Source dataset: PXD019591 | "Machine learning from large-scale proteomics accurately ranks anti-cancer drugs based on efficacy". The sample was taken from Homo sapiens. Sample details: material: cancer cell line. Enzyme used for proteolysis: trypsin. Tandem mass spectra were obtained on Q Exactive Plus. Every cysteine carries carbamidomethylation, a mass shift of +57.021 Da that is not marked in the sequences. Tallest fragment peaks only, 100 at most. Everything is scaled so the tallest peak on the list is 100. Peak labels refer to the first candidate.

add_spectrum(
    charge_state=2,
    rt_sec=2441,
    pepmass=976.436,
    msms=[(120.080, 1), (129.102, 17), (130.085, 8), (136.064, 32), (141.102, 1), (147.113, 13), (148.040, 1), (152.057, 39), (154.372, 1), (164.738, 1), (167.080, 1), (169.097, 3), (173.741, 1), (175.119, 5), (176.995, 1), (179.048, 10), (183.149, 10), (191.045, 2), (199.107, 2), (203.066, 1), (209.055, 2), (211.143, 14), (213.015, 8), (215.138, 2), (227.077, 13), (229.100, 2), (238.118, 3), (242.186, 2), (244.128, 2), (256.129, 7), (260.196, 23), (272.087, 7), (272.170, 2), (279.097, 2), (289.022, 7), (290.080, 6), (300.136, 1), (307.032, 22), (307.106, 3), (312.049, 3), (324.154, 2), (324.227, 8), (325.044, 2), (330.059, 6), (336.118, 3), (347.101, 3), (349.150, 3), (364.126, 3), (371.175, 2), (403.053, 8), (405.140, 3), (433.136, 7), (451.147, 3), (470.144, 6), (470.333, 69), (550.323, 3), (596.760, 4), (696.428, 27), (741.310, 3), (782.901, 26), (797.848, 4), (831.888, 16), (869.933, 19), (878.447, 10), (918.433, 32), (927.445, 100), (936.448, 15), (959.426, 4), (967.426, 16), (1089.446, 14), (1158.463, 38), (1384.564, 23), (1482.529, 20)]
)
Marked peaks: precursor-98(2+) 927.445 | y4 470.333 | b12-98 1158.463 | y6 696.428 | y15-98(2+) 782.901 | y2 260.196 | b14-98 1384.564 | b14 1482.529 | y17-98(2+) 869.933 | y1-18 129.102 | precursor-18(2+) 967.426 | y15(2+) 831.888 | internal PL 211.143 | b11 1089.446 | y1 147.113 | internal PL-28 183.149 | y1-17 130.085 | internal PLL 324.227 | internal SPA 256.129 | b3-18 272.087 | b16-98(2+) 797.848 | internal PEPLL 550.323 | b15-98(2+) 741.310 | internal PA 169.097 | internal SPA-18 238.118 | y2-18 242.186 | internal PEP 324.154 | internal PA-28 141.102 | b2 203.066
Suggested sequence: DSSPASGTDRDS(ph)PEPLLK - firm, 99%
Modifications: phosphorylation on S12
Chemical formula: C77H127N22O35P
Matched intensity: 63%
Bond coverage: 7 of 17
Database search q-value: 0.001
From protein: Homeobox protein HMX3 (HMX3, A6NHT5)
Protein's organism: Homo sapiens
Measured neutral mass: 1950.857 Da
Order taken from the database: D1-S2, P4-D11, P13-E14, P15-L16